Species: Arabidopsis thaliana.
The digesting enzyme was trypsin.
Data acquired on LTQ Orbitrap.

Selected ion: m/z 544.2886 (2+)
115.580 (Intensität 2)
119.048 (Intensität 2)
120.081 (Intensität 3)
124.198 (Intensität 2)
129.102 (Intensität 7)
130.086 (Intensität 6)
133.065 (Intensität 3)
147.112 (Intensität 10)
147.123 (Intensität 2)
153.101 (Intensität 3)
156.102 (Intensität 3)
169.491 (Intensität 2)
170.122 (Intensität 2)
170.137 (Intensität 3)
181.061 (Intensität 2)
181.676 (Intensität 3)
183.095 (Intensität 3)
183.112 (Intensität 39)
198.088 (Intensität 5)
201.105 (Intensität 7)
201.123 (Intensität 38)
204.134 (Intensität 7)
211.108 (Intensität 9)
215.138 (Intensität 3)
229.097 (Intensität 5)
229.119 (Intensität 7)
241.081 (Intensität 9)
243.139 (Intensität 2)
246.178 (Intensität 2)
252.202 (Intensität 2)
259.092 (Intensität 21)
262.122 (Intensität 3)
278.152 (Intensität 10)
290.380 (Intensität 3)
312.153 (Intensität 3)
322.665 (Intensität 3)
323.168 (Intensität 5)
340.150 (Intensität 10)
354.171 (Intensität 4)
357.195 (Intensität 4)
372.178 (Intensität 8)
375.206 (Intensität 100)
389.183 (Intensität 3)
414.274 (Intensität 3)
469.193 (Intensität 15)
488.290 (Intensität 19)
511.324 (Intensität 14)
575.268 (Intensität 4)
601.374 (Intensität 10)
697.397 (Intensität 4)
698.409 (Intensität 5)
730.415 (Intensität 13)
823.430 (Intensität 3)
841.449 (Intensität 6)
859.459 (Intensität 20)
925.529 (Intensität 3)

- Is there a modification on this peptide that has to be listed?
  Negative.

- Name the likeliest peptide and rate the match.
  EVEEIIPMK - 99%

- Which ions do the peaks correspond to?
  - y1, 147.112
- y2, 278.152
- y3, 375.206
- y4, 488.290
- y5, 601.374
- y6, 730.415
- y7, 859.459
- b2, 229.119
- y1-H2O, 129.102
- y1-NH3, 130.086
- y6-NH3(2+), 357.195
- y7-H2O, 841.449
- b2-H2O, 211.108
- b3-H2O, 340.150
- b4-H2O, 469.193
- a2, 201.123
- int EE-H2O, 241.081
- int EE, 259.092
- int EEI, 372.178